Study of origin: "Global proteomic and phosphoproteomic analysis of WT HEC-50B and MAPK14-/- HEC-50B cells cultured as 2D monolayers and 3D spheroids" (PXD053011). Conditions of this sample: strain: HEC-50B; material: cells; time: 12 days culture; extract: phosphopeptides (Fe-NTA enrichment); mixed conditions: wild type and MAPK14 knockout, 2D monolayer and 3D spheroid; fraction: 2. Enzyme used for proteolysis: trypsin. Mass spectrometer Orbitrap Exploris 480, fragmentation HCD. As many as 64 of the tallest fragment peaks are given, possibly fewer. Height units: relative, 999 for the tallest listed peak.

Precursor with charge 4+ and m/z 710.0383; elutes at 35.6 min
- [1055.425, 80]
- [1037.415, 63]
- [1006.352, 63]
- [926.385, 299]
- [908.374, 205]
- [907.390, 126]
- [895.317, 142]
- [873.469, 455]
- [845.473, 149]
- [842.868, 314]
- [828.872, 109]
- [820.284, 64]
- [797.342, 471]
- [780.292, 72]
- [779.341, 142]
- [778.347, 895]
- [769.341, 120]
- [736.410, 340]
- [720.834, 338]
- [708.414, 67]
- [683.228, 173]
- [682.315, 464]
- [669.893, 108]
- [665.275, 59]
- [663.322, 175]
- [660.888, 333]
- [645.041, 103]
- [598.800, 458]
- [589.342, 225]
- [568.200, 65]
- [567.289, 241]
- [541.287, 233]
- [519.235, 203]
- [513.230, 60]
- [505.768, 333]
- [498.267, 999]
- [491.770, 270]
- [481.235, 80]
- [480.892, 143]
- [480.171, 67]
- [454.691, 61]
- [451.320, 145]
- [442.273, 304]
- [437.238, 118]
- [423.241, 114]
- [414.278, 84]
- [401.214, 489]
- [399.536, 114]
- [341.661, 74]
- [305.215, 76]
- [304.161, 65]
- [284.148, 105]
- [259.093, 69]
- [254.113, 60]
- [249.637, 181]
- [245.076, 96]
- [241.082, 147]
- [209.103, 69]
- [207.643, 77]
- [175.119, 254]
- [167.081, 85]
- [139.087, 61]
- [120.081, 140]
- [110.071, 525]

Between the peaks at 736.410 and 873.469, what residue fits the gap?
A gap of 137.059 fits histidine (H), residue mass 137.059.

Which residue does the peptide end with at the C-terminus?
Residue: arginine (R).

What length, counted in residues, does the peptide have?
20 residues.

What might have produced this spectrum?
  [TMTpro]-HFFHHADEDDEEEDDS[Phospho]PPER (0.99)

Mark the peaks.
m/z 498.267: y4
m/z 778.347: b10 2+
m/z 110.071: imm(H)
m/z 401.214: y3
m/z 797.342: y7-H3PO4
m/z 682.315: y6-H3PO4
m/z 598.800: b7 2+
m/z 873.469: b4
m/z 736.410: b3
m/z 720.834: b9 2+
m/z 505.768: b5 2+
m/z 842.868: b11 2+
m/z 442.273: b1
m/z 926.385: y8-H3PO4
m/z 175.119: y1
m/z 567.289: y5-H3PO4
m/z 541.287: b6 2+
m/z 589.342: b2
m/z 519.235: b10 3+
m/z 249.637: y4 2+
m/z 663.322: b8 2+
m/z 845.473: a4
m/z 241.082: internal-EE-H2O
m/z 480.892: b9 3+
m/z 895.317: y7
m/z 120.081: imm(F)
m/z 907.390: b12 2+
m/z 769.341: b10-H2O 2+
m/z 437.238: b4 2+
m/z 399.536: b7 3+
m/z 284.148: y5-H3PO4 2+
m/z 245.076: internal-DE
m/z 414.278: a1
m/z 481.235: y4-NH3
m/z 1055.425: y9-H3PO4
m/z 305.215: cleaved tag
m/z 341.661: y6-H3PO4 2+
m/z 780.292: y6
m/z 259.093: internal-EE
m/z 209.103: internal-HA
m/z 708.414: a3
m/z 304.161: y2
m/z 568.200: y9-H2O 2+
m/z 1006.352: y8-H2O